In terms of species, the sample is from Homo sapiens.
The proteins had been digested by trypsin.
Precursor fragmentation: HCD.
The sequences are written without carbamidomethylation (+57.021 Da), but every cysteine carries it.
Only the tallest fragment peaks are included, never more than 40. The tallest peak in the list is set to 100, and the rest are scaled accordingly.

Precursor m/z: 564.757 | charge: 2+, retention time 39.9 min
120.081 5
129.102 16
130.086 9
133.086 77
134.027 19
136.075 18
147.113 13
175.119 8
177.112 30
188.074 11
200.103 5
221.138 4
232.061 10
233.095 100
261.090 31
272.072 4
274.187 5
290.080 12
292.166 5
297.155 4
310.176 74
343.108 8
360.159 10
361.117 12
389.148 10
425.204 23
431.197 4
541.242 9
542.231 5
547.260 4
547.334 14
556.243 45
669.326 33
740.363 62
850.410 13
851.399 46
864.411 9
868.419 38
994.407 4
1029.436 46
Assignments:
147.113 → y1 +K
310.176 → y2 +Y
425.204 → y3 +D
556.243 → y4 +M
669.326 → y5 +L
740.363 → y6 +A
1029.436 → y8 +CQ[Deamidated]
389.148 → b3 +VCQ[Deamidated]
129.102 → y1-18
130.086 → y1-17
292.166 → y2-18
851.399 → y7-18
290.080 → int CQ[Deamidated]
360.159 → int LMD
361.117 → int CQ[Deamidated]A
431.197 → int ALMD
136.075 → imm(Y)
Match: VCQ[Deamidated]ALMDYK (70%); else VCQALMDYK isolated at M+1 (25%)